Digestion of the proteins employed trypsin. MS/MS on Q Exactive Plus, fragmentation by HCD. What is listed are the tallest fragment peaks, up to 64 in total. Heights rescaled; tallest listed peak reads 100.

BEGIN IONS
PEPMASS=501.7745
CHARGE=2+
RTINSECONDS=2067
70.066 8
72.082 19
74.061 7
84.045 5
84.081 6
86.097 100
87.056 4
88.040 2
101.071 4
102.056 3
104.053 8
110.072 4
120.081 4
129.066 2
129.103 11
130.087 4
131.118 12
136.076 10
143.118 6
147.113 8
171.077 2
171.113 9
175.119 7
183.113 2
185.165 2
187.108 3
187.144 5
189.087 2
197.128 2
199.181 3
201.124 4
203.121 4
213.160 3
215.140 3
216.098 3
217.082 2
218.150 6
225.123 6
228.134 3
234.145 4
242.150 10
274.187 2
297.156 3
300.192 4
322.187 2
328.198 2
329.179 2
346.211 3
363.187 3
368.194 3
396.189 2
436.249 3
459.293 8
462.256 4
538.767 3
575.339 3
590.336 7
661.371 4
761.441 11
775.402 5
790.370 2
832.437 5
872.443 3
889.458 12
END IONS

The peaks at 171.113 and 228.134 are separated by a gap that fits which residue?
The spacing of 57.021 matches glycine (G), whose residue mass is 57.021.

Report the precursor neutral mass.
It comes to 1001.534 Da, via (m/z − 1.00728) × 2.

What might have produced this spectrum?
LGGNAMLQAK (very high, 99%)

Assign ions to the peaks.
84.045 = Imm-Q-NH3; 84.081 = Imm-K-NH3; 86.097 = Imm-L/I; 87.056 = Imm-N; 101.071 = Imm-Q; 104.053 = Imm-M; 129.103 = y1-H2O; 130.087 = y1-NH3; 143.118 = a2; 147.113 = y1; 171.113 = b2; 201.124 = y2-NH3; 218.150 = y2; 228.134 = b3; 242.150 = internal LQ; 328.198 = y3-H2O; 329.179 = y3-NH3; 346.211 = y3; 396.189 = b5-NH3; 459.293 = y4; 590.336 = y5; 661.371 = y6; 832.437 = y8; 889.458 = y9

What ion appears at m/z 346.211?
m/z 346.211: y3, the last 3 residues (QAK), charge 1+.

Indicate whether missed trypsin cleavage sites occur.
No, none.

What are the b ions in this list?
b2 and b3.